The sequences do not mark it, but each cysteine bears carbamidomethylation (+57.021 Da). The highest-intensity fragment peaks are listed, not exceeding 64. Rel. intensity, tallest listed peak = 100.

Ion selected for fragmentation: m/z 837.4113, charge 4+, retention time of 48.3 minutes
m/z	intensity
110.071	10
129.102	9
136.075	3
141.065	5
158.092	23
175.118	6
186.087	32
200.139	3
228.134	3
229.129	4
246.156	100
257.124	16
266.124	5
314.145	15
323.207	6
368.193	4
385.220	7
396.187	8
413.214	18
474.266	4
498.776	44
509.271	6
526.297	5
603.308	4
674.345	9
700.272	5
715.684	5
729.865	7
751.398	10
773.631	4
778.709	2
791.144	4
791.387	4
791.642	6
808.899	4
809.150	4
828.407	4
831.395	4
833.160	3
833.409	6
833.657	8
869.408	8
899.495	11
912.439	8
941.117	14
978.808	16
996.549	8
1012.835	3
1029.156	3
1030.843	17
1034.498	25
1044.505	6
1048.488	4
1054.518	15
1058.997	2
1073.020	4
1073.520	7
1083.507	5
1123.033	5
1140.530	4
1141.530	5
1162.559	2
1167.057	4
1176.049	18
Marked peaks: y1 +R (175.118) | y2 +A (246.156) | y4 +LD (474.266) | y5 +E (603.308) | y6 +A (674.345) | y8 +PK (899.495) | y9 +P (996.549) | y9²⁺ (498.776) | y18²⁺ (1044.505) | y19²⁺ +G (1073.020) | y19³⁺ (715.684) | y21²⁺ +ST (1167.057) | y24³⁺ +GSE (869.408) | y26³⁺ +SK (941.117) | y27³⁺ +I (978.808) | y29³⁺ +GV (1030.843) | y30³⁺ +A (1054.518) | y30⁴⁺ (791.144) | y31⁴⁺ +A (808.899) | b2 +NA (186.087) | b3 +A (257.124) | b4 +G (314.145) | b5 +V (413.214) | b6 +I (526.297) | b21²⁺ (1058.997) | b22²⁺ +Y (1140.530) | b23²⁺ +A (1176.049) | b30³⁺ (1034.498) | b5-NH3 (396.187) | b6-NH3 (509.271) | a2 (158.092) | a3 (229.129) | a5 (385.220) | p-NH3⁴⁺ (833.160) | int(KA) (200.139) | int(AGV) (228.134) | int(PPK) (323.207) | imm Y (136.075) | y31⁴⁺ 13C (809.150) | p-NH3⁴⁺ 13C (833.409) | p-NH3⁴⁺ 13C2 (833.657) | y19²⁺ 13C (1073.520)
Matches: {"NAAGVISKGSESTGPVTCRDEYAPPKAELDAR": "high, 99%"}
PTMs: only the fixed ones
Molecular formula: C140H228N42O51S
Error: -2.9 ppm
Matched intensity: 82%
Measured neutral mass: 3345.616 Da
Order taken from the database: S7-K8, G9-E11, S12-T13, P15-E21, P25-K26, L29-D30

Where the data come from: The sample was taken from Homo sapiens. Experimental condition: method: strong cation exchange fractionation; extract: strong cation exchange peptide fraction; fraction: SCX fraction X. enzyme=trypsin. Fragmentation was done with HCD.